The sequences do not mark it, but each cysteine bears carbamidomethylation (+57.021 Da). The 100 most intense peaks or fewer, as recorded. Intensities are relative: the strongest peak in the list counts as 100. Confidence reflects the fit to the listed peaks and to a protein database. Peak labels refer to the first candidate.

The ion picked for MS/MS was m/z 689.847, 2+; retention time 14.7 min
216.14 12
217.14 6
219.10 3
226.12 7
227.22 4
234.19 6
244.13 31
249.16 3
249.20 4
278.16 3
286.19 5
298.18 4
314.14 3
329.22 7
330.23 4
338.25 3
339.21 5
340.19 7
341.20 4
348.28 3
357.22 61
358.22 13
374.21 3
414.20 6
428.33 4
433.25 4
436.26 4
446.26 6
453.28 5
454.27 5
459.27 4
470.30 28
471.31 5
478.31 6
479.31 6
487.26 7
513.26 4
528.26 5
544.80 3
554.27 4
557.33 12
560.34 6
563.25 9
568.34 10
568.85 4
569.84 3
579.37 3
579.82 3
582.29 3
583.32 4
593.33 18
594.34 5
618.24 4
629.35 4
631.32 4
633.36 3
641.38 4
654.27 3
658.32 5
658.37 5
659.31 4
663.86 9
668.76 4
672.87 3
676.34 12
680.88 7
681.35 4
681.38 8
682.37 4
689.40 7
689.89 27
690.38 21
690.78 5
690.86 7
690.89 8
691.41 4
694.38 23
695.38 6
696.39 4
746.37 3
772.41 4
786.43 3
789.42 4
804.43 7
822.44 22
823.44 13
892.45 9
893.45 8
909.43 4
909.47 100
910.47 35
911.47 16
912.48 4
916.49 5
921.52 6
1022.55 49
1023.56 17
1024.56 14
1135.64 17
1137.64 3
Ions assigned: y2 +SK at 234.19, y4 +MI at 478.31, y5 +D at 593.33, y6 +T at 694.38, y7 +Q at 822.44, y8 +S at 909.47, y9 +L at 1022.55, y10 +I at 1135.64, y10^2 at 568.34, b2 +NE at 244.13, b3 +I at 357.22, b4 +L at 470.30, b5 +S at 557.33, b7 +QT at 786.43, y6-H2O at 676.34, y7-H2O at 804.43, y8-NH3 at 892.45, b2-H2O at 226.12, b3-H2O at 339.21, b3-NH3 at 340.19, b4-NH3 at 453.28, a2 at 216.14, b3 isotope at 358.22, b4 isotope at 471.31, y5 isotope at 594.34, y6 isotope at 695.38, y7 isotope at 823.44, y8 isotope at 910.47, y9 isotope at 1023.56
Assignment: NEILSQTDMISK
Confidence: 99%
Modified residues: none; Calculated monoisotopic mass: 1377.6810 Da; Backbone bonds with an ion: 8 of 11; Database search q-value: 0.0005; Species: Saccharomyces cerevisiae; Measured neutral mass: 1377.679 Da; Order not shown by the fragments: N1-E2, M9-I10, S11-K12

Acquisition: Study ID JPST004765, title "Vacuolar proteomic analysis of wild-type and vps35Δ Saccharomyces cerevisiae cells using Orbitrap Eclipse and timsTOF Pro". Biological source: Saccharomyces cerevisiae. Experimental condition: strain: BY4741; material: isolated vacuoles; genotype: vps35 deletion; time: stationary phase. Digest: trypsin. Fragment tolerance: 0.5 m/z.